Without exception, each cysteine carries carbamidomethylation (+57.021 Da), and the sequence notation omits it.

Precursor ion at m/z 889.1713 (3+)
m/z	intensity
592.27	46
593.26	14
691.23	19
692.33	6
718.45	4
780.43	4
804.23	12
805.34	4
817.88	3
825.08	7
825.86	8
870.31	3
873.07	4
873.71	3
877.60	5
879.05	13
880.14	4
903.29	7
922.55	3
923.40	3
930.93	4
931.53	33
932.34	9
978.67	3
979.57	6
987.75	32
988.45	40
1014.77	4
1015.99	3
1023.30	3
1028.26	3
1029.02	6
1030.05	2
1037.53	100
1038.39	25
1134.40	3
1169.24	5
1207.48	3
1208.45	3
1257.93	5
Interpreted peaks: 592.27 y5, 691.23 y6 +V, 804.23 y7 +I, 903.29 y8 +V, 1023.30 b9, 718.45 b13(2+), 825.86 b15(2+) +DV, 931.53 b17(2+) +LV, 988.45 b18(2+) +I, 1037.53 b19(2+) +V, 593.26 y5 isotope, 692.33 y6 isotope, 805.34 y7 isotope
Call: QIAQIENLIAQNVDVLVIVPFNSK
Conf.: 0.60
Observed mass: 2664.492 Da

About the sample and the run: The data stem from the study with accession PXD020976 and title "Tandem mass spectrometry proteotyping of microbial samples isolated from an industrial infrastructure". Microbial isolates from water of two industrial radionuclide storage pools were cultured and identified by tandem mass spectrometry proteotyping (phylopeptidomics). Each isolate proteome was analysed to determine its taxonomy, with no experimental comparison between conditions. Cell pellets lysed in LDS buffer with bead-beating, short SDS-PAGE migration, in-gel trypsin digestion, nanoLC C18 gradient, LTQ-Orbitrap XL MS/MS. Proteolytic enzyme: trypsin. Expect fragment mass errors of up to 0.5 m/z.